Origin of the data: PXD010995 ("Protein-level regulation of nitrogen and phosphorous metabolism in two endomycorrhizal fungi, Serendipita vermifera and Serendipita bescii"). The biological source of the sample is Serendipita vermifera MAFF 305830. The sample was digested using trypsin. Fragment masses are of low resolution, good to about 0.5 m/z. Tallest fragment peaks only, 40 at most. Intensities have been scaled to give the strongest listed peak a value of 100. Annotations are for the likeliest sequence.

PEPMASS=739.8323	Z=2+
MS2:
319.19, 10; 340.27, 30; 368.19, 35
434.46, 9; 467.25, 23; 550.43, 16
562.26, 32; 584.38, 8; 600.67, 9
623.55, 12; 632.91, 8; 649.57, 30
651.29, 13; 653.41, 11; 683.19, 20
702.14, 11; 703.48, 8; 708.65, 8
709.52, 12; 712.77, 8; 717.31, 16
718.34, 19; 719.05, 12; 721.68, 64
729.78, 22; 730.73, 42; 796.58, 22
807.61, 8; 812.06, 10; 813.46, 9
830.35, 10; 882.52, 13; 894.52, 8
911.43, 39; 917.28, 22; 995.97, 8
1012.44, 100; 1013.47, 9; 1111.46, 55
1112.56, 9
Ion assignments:
m/z 319.19: y3
m/z 340.27: a2
m/z 368.19: b2
m/z 467.25: b3
m/z 550.43: b4-H2O
m/z 562.26: y6
m/z 683.19: b5
m/z 730.73: precursor-H2O++
m/z 830.35: b6
m/z 894.52: y9-NH3
m/z 911.43: y9
m/z 917.28: b7
m/z 1012.44: y10
m/z 1013.47: y10 iso1
m/z 1111.46: y11
m/z 1112.56: y11 iso1
First choice: [+57.0215]-FYVTDFSGADGSR
Match confidence: possible, 60%
Alternatives: another sequence or form - possible, 40%